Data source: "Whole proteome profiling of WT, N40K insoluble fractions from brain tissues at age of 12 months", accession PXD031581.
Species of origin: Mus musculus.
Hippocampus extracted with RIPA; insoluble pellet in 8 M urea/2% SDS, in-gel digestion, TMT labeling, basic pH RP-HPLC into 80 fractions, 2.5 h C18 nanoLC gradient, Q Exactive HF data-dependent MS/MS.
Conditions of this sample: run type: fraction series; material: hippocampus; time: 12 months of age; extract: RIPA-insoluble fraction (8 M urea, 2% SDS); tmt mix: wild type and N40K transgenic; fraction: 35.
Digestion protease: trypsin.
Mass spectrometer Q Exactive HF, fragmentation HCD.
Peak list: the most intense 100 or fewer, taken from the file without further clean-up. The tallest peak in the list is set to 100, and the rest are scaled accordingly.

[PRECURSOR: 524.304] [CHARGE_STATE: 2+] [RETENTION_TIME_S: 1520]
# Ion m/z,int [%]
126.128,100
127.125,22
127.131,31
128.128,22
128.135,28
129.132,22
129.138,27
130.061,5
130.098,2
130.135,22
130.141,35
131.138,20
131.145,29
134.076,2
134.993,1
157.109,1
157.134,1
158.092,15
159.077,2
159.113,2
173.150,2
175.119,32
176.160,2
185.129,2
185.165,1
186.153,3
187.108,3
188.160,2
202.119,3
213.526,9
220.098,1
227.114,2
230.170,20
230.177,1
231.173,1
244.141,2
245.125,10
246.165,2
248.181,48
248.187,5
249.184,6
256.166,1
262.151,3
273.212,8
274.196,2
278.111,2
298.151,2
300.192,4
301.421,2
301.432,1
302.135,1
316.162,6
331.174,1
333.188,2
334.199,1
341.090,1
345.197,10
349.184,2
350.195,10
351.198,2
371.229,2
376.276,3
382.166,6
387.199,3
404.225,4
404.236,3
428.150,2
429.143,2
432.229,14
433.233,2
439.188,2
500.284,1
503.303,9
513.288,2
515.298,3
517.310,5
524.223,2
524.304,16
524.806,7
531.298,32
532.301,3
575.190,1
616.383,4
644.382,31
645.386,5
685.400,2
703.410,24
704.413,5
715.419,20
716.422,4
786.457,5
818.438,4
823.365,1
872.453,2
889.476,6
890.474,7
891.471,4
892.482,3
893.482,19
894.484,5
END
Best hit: (+229.16)-DSVLAASR (0.99)
PTMs: a TMT 6/10/11-plex tag on the N-terminus
Calculated mass: 1046.5923 Da
Explained intensity: 78%
Backbone bonds with an ion: 7 of 7
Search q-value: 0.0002
Organism: Mus musculus
Residues whose order the peaks leave open: none
Annotated peaks:
126.13	tag reporter
130.14	tag reporter
175.12	y1+
531.30	b3+
127.13	tag reporter
644.38	b4+
131.15	tag reporter
128.14	tag reporter
129.14	tag reporter
703.41	y7+
130.14	tag reporter
129.13	tag reporter
127.13	tag reporter
128.13	tag reporter
131.14	tag reporter
715.42	b5+
230.17	tag ion
524.30	precursor++
158.09	y1-NH3+
432.23	b2+
245.13	y2-NH3+
345.20	b1+
503.30	a3+
524.81	precursor++ iso1
316.16	y3-NH3+
517.31	y5+
704.41	y7+ iso1
786.46	b6+
645.39	b4+ iso1
716.42	b5+ iso1
616.38	y6+
404.23	y4+
300.19	int SVL
532.30	b3+ iso1
262.15	y2+
515.30	precursor-H2O++
387.20	y4-NH3+
404.24	a2+
187.11	int SV
159.11	int SV-CO
685.40	y7-H2O+
333.19	y3+
244.14	y2-H2O+
159.08	int AS
513.29	b3-H2O+
185.13	int LA
371.23	int SVLA
433.23	b2+ iso1
157.13	int LA-CO
157.11	y1-H2O+
500.28	y5-NH3+
231.17	tag ion iso1
256.17	int LAA